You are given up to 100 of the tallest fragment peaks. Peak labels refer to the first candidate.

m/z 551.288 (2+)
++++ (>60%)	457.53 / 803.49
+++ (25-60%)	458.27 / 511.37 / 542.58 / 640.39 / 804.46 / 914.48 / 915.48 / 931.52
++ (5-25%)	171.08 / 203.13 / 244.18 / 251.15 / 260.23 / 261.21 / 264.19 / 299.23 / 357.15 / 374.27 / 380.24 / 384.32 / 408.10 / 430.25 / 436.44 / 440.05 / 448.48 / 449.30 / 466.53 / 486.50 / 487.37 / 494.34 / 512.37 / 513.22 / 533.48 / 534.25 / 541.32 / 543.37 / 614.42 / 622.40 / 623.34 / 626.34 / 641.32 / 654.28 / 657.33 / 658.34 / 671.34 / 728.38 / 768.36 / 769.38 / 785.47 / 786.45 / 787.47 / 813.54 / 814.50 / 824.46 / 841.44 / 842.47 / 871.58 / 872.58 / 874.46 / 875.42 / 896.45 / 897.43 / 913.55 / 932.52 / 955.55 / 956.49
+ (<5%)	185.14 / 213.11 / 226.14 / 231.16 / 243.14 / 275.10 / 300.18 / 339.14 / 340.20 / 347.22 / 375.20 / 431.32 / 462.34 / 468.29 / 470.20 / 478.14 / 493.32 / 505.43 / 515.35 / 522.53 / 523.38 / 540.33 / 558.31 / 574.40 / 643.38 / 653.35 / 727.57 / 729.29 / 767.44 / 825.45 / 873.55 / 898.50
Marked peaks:
m/z 171.08: b2
m/z 244.18: y2-NH3
m/z 261.21: y2
m/z 299.23: b3
m/z 374.27: y3
m/z 375.20: y3 iso1
m/z 462.34: b4
m/z 466.53: y7++
m/z 494.34: y4-NH3
m/z 511.37: y4
m/z 512.37: y4 iso1
m/z 542.58: precursor-H2O++
m/z 574.40: b5-NH3
m/z 622.40: y5-H2O
m/z 640.39: y5
m/z 641.32: y5 iso1
m/z 728.38: b6
m/z 729.29: b6 iso1
m/z 785.47: y6-H2O
m/z 803.49: y6
m/z 804.46: y6 iso1
m/z 824.46: b7-NH3
m/z 841.44: b7
m/z 913.55: y7-H2O
m/z 914.48: y7-NH3
m/z 915.48: y7-NH3 iso1
m/z 931.52: y7
m/z 932.52: y7 iso1
m/z 955.55: b8
Hits:
1) GIQYEHLNK, probability 0.99
PTMs: none
Molecular formula: C49H76N14O15
Calculated monoisotopic mass: 1100.5615 Da
Bonds covered: 7 of 8
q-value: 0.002
Precursor neutral mass: 1100.561 Da
Residues whose order the peaks leave open: G1-I2

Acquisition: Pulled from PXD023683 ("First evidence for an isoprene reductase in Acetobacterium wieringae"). Sample details: organism: enrichment culture (Acetobacterium wieringae and Comamonas sp.); material: cells; medium: H2/bicarbonate minimal medium; treatment: no isoprene; time: 10 days. Digest: trypsin. Tandem mass spectra were obtained on Orbitrap Fusion Lumos by means of HCD fragmentation. The fragment scans are low resolution (about ±0.5 m/z).